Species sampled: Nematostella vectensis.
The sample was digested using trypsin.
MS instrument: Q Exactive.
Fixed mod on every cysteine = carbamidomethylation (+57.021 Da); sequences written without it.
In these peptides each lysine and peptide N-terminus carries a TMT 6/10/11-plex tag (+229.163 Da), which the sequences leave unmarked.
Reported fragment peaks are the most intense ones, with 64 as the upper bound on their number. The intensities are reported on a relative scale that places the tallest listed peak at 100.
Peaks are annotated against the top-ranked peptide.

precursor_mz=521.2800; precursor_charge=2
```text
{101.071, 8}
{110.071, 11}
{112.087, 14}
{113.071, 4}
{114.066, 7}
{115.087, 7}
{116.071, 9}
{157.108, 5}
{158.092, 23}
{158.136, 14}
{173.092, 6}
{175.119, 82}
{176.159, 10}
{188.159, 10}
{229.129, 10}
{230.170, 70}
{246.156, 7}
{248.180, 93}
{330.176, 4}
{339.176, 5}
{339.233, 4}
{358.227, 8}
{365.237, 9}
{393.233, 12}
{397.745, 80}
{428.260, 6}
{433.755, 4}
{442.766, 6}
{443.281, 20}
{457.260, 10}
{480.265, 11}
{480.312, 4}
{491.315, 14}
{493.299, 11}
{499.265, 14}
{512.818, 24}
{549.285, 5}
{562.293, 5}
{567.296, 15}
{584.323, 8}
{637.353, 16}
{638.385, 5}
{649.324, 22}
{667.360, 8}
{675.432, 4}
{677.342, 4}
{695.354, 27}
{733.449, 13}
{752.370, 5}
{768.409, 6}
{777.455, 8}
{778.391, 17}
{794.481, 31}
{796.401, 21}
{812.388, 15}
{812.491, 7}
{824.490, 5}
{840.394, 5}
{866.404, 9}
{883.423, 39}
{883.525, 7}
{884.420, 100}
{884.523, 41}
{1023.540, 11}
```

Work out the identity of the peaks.
175.119 = y(1)+ +R, 246.156 = y(2)+ +A, 562.293 = y(5)+ +SQT, 649.324 = y(6)+ +S, 393.233 = b(1)+ +Y, 480.265 = b(2)+ +S, 567.296 = b(3)+ +S, 695.354 = b(4)+ +Q, 796.401 = b(5)+ +T, 157.108 = y(1)-H2O+, 158.092 = y(1)-NH3+, 229.129 = y(2)-NH3+, 330.176 = y(3)-NH3+, 549.285 = b(3)-H2O+, 677.342 = b(4)-H2O+, 778.391 = b(5)-H2O+, 365.237 = a(1)+, 667.360 = a(4)+, 768.409 = a(5)+, 101.071 = immonium Q, 112.087 = immonium R-NH3, 230.170 = intact tag

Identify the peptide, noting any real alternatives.
YSSQTAR (99%)

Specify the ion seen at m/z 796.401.
The ion at m/z 796.401 is b(5)+, corresponding to the first 5 residues (YSSQT), charge 1+.

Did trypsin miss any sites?
The peptide contains none.